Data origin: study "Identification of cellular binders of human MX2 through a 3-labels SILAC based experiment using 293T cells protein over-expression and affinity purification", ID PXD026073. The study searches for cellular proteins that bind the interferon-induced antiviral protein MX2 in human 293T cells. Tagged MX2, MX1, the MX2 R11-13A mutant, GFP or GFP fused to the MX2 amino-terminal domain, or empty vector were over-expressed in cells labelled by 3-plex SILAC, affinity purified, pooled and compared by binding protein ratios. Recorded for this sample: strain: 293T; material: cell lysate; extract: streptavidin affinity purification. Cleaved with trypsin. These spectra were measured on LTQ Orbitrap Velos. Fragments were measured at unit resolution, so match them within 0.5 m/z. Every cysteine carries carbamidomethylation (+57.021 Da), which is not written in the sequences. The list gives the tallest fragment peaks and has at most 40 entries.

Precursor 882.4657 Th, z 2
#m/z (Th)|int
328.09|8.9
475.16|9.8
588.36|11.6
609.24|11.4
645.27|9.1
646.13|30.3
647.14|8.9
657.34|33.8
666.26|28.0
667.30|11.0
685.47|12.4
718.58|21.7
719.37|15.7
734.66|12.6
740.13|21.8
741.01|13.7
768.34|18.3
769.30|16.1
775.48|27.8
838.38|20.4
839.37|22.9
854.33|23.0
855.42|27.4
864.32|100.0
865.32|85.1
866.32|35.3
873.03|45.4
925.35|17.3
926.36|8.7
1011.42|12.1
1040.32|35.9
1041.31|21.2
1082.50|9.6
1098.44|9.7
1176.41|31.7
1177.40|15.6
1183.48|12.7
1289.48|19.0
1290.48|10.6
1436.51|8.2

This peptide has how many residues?
Its length is 15 residues.

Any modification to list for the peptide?
Yes. To be listed: a heavy SILAC label on K6 and a heavy SILAC label on K15.

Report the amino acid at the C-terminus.
K, lysine.

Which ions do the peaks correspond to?
609.24 y5+, 666.26 y6+, 925.35 y8+, 1040.32 y9+, 1176.41 y10+, 1289.48 y11+, 645.27 y11++, 1436.51 y12+, 775.48 y13++, 328.09 b3+, 475.16 b4+, 588.36 b5+, 839.37 b7+, 1098.44 b9+, 873.03 p-H2O++, 667.30 y6+ M+1, 926.36 y8+ M+1, 1041.31 y9+ M+1, 1177.40 y10+ M+1, 1290.48 y11+ M+1

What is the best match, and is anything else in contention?
DVLFLK[+8.0142]DCVGPEVEK[+8.0142]
Probability correct: 0.99

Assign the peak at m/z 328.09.
At m/z 328.09 the ion is b3+, which denotes the first 3 residues (DVL), charge 1+.

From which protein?
Phosphoglycerate kinase 1 (PGK1, P00558), residues 92 to 106.

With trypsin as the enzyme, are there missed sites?
The peptide contains none.

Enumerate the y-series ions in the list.
y5, y6, y8, y9, y10, y11, y12 and y13.